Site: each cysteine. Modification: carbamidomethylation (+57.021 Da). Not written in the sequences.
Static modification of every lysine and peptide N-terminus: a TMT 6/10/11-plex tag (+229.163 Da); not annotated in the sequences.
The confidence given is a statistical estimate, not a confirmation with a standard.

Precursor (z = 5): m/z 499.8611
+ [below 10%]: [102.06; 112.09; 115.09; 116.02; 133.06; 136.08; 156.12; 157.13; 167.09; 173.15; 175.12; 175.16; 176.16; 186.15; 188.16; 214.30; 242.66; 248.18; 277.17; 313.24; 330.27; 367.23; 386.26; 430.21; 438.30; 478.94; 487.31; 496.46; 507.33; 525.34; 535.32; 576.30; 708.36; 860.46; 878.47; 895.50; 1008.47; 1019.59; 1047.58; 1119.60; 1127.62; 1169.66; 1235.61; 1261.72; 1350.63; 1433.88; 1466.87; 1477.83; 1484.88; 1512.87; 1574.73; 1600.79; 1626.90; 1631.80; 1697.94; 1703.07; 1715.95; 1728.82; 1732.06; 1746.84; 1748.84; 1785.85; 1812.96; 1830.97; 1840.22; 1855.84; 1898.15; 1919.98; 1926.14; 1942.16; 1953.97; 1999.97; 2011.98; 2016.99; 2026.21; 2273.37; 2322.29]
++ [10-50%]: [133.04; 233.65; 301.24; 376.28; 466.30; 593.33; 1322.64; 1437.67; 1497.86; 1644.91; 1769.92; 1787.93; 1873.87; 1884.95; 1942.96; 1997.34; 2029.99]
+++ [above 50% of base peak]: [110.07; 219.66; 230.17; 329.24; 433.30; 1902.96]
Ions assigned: 376.28 is y1, 433.30 is y2, 593.33 is y3, 708.36 is y4, 1600.79 is y9, 1942.96 is y12, 2029.99 is y13, 329.24 is b1, 466.30 is b2, 233.65 is b2 2+, 277.17 is b3 2+, 895.50 is b6, 1512.87 is b9, 1787.93 is b11, 1902.96 is b12, 576.30 is y3-NH3, 2011.98 is y13-H2O, 535.32 is b3-H2O, 878.47 is b6-NH3, 1769.92 is b11-H2O, 1884.95 is b12-H2O, 301.24 is a1, 438.30 is a2, 525.34 is a3, 1484.88 is a9, 496.46 is precursor-NH3 5+, 430.21 is int(SGER), 1008.47 is int(PYKCDD), 102.06 is imm. E, 110.07 is imm. H, 112.09 is imm. R-NH3, 133.04 is imm. C(cam), 136.08 is imm. Y, 230.17 is intact tag
Assignment: VHSGERPYKCDDCGK (prob. 99%)
Modifications: only the fixed ones; Chemical formula: C97[13C]12H174N27[15N]3O32S2; Calculated mass: 2494.2665 Da; Matched intensity: 65%; From protein: Zinc finger protein 768 (ZNF768, Q9H5H4); Residues the ladder does not order: G4-R6, P7-K9, C10-D11

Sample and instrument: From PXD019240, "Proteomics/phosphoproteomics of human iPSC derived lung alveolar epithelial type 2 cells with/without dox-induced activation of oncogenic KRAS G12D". The material is from Homo sapiens. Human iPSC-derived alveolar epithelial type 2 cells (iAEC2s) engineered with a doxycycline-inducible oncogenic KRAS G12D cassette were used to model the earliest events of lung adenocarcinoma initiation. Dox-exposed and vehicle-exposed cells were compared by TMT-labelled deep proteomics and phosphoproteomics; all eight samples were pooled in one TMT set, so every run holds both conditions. Sample details: strain: iPSC line with NKX2-1 GFP and SFTPC tdTomato reporters; material: iPSC-derived alveolar epithelial type 2 cells; genotype: doxycycline-inducible KRAS G12D in AAVS1; extract: whole proteome; tmt mix: doxycycline vs vehicle. The sample was digested using trypsin. Instrument used: Q Exactive HF-X. Where isotope peaks gave a fragment's charge, it was converted to its singly charged m/z.